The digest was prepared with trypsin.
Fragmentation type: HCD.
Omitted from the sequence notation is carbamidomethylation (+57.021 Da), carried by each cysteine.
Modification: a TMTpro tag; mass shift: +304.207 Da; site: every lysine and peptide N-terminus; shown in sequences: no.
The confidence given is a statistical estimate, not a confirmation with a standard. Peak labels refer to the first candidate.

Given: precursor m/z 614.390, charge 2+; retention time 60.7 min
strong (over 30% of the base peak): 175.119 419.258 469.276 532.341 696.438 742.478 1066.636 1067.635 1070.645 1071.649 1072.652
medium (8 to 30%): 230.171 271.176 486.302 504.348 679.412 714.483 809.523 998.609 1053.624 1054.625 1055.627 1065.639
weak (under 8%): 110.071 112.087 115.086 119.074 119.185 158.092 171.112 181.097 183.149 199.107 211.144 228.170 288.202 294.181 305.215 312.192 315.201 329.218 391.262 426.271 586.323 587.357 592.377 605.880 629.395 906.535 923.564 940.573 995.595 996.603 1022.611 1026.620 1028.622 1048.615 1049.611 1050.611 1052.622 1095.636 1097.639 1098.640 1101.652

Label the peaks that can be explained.
b2 at 532.341 | y1 at 175.119 | y6 at 696.438 | b1 at 419.258 | y4-NH3 at 469.276 | b4 at 742.478 | y4 at 486.302 | a2 at 504.348 | y7 at 809.523 | a4 at 714.483 | y2-NH3 at 271.176 | y6-NH3 at 679.412 | b3 at 629.395 | internal-IPT-H2O at 294.181 | y2 at 288.202 | y1-NH3 at 158.092 | p-NH3 2+ at 605.880 | whole tag at 305.215 | internal-IPT at 312.192 | b6 at 940.573 | a1 at 391.262 | immonium R-NH3 at 112.087

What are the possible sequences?
NIPIPTLR
How sure: high

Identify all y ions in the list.
y1, y2, y4, y6 and y7.